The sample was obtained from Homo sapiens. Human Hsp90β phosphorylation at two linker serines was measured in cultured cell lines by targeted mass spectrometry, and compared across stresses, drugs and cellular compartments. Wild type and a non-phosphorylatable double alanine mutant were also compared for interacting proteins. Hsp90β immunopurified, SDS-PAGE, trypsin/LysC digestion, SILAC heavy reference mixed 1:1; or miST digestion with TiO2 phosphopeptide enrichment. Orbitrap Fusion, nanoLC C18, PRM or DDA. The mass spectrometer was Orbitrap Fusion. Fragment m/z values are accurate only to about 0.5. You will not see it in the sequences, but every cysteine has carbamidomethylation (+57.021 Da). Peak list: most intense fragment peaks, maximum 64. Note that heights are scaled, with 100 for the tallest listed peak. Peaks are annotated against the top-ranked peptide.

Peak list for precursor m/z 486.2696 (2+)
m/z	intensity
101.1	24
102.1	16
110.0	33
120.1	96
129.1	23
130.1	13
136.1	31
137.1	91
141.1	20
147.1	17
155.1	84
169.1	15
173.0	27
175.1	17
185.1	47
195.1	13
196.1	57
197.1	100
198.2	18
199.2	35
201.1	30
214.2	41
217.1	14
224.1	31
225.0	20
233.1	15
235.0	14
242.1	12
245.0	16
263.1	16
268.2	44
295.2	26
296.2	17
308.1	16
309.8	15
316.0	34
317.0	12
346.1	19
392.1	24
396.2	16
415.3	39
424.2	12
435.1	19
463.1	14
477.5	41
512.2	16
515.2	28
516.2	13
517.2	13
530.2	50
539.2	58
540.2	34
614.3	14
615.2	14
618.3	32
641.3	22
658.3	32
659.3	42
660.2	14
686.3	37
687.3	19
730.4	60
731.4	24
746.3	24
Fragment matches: 120.1: Imm-F | 137.1: y(1)-H2O | 155.1: y(1) | 214.2: a(2) | 224.1: b(2)-H2O | 242.1: b(2) | 268.2: y(2) | 295.2: b(3)-H2O | 415.3: y(3) | 424.2: b(4)-H2O | 477.5: p-H2O 2+ | 512.2: y(4)-H2O | 530.2: y(4) | 539.2: b(5)-H2O | 641.3: y(5)-H2O | 659.3: y(5) | 660.2: y(5) M+1 | 686.3: b(6)-H2O | 730.4: y(6) | 731.4: y(6) M+1
Best hit: QLAEDFLK[+8.0142] 0.99
Precursor mass error: +3.2 ppm; Explained intensity: 45%; Backbone bonds with an ion: 6 of 7; Protein: Probable ATP-dependent RNA helicase DDX5 (DDX5, P17844); Order taken from the database: Q1-L2